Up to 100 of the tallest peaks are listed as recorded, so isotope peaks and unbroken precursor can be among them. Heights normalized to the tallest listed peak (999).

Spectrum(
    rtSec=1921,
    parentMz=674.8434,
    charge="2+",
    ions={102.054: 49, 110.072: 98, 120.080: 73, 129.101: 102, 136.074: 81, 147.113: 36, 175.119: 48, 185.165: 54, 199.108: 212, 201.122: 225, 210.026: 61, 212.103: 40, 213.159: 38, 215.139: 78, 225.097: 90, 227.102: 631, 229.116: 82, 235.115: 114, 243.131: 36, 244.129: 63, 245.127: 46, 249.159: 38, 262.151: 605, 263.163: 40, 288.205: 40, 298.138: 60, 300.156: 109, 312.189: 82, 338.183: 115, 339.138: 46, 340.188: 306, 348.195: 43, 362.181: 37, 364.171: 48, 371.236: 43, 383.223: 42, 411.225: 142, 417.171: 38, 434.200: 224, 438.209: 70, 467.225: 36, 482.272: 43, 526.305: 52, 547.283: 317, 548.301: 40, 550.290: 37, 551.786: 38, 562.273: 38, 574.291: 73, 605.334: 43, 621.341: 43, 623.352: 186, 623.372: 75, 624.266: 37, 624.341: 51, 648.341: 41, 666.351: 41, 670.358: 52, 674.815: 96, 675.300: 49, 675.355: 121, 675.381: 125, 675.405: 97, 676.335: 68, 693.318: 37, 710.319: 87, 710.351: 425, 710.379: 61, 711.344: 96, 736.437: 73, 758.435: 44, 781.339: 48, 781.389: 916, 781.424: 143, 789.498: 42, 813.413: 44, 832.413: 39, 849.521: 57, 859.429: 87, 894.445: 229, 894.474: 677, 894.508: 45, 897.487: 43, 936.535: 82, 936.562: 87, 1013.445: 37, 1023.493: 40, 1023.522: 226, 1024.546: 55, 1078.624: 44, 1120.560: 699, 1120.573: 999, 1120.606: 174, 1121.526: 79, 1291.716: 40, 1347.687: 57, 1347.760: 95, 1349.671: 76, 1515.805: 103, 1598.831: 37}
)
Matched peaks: 175.119 = y1 +R, 262.151 = y2 +S, 434.200 = y4 +GD, 547.283 = y5 +L, 710.351 = y6 +Y, 781.389 = y7 +A, 894.474 = y8 +I, 1023.522 = y9 +E, 1120.560 = y10 +P, 229.116 = b2 +EV, 245.127 = y2-17, 417.171 = y4-17, 693.318 = y6-17, 551.786 = y10-18^2, 550.290 = b5-18, 897.487 = b8-18, 102.054 = a1, 201.122 = a2, 199.108 = internal PE-28, 227.102 = internal PE, 340.188 = internal PEI, 411.225 = internal PEIA, 574.291 = internal PEIAY, 136.074 = Y immonium
Putative IDs:
1. EVPEIAYLGDSR 0.99
Modifications: none | Elemental formula: C59H93N15O21 | Theoretical neutral mass: 1347.6670 Da | Mass error: +3.9 ppm | Matched intensity: 50% | Bond coverage: 9 of 11 | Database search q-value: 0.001 | Residues whose order the peaks leave open: E1-V2, G9-D10

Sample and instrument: Species sampled: Schistosoma haematobium. First in-depth proteomic characterisation of Schistosoma haematobium extracts that interact with the host: adult excretory/secretory products, adult tegument, egg excretory/secretory products and soluble egg antigens. Adult ES, tegument and egg ES were fractionated by OFFGEL electrophoresis into 24 fractions per replicate, while soluble egg antigen samples were digested in solution; numbers of replicates differ between extracts. Conditions of this sample: strain: Egyptian strain. enzyme=trypsin. These spectra were measured on TripleTOF 5600.